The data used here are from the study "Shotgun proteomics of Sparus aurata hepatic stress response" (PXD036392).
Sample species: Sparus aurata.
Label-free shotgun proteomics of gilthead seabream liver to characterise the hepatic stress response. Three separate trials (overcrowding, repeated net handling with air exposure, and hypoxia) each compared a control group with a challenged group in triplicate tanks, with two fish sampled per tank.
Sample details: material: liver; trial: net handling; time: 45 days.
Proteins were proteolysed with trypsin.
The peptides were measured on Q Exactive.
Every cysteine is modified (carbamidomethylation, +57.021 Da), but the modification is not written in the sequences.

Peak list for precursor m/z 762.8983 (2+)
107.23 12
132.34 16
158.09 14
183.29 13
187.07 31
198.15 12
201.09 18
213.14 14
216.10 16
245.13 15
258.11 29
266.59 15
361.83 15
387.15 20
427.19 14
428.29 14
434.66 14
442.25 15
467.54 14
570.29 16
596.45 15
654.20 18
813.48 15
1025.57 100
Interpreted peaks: y7 (813.48) | y9 +PD (1025.57) | b2 +DA (187.07) | b3 +A (258.11) | b4 +E (387.15) | y1-NH3 (158.09) | internal AE (201.09)
Call: DAAELPDVTPDLLR
Estimated confidence: 90%
Modified residues: none; Formula: C66H109N17O24; Monoisotopic mass: 1523.7831 Da; Share of listed intensity explained: 48%; Bonds covered: 5 of 13; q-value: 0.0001; Residues whose order the peaks leave open: D1-A2, P6-D7, V8-R14